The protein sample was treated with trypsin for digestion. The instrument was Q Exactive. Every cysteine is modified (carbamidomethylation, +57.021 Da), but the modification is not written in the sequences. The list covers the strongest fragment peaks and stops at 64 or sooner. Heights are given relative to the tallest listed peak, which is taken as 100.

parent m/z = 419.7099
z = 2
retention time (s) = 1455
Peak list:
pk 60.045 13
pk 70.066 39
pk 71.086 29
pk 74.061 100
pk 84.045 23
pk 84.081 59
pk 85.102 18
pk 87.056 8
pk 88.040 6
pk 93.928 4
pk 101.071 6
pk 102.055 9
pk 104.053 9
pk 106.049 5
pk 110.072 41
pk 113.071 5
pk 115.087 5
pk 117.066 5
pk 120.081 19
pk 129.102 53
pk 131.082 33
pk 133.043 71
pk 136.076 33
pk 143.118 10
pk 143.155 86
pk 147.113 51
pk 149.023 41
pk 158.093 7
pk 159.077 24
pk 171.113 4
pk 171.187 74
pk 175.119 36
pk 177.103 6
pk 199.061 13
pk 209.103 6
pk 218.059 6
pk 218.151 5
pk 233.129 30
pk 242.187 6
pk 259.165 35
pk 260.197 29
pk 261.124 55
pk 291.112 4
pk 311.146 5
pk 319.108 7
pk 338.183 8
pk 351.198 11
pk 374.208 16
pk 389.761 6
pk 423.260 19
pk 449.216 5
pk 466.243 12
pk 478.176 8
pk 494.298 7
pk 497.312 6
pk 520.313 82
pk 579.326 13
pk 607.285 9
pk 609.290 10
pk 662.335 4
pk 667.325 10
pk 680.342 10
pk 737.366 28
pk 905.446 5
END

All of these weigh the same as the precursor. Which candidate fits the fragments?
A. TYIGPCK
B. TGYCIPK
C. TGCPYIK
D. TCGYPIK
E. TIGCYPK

Option C.

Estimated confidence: secure
Peak labels: 70.066 (imm(P)), 74.061 (a1+), 84.081 (imm(K-NH3)), 129.102 (y1-H2O+), 131.082 (a2+), 133.043 (imm(C(cam))), 136.076 (imm(Y)), 147.113 (y1+), 159.077 (b2+), 242.187 (y2-H2O+), 260.197 (y2+), 291.112 (a3+), 319.108 (b3+), 374.208 (int(PYI)), 423.260 (y3+), 478.176 (int(GCPY)), 520.313 (y4+), 680.342 (y5+), 737.366 (y6+)